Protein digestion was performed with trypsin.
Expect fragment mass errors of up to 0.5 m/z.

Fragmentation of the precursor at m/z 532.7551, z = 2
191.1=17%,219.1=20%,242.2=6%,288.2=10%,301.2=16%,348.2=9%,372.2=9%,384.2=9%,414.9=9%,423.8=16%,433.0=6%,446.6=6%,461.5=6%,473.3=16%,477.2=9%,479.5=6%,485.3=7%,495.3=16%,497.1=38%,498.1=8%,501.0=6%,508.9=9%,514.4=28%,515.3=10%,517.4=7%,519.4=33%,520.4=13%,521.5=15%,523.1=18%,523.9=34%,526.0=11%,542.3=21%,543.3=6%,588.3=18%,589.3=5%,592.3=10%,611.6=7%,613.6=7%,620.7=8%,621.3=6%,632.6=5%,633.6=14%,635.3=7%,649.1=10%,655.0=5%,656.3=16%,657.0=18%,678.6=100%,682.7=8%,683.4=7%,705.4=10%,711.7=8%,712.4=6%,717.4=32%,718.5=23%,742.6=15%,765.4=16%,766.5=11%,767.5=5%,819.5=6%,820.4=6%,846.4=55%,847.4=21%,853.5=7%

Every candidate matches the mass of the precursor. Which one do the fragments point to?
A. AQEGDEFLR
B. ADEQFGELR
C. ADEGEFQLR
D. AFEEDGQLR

D = AFEEDGQLR.

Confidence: 0.99
Identified fragments:
* 191.1 = a2+
* 219.1 = b2+
* 288.2 = y2+
* 348.2 = b3+
* 423.8 = y7++
* 473.3 = y4+
* 477.2 = b4+
* 497.1 = y8++
* 523.9 = parent-H2O++
* 588.3 = y5+
* 589.3 = y5+ isotope
* 592.3 = b5+
* 621.3 = a6+
* 717.4 = y6+
* 846.4 = y7+
* 847.4 = y7+ isotope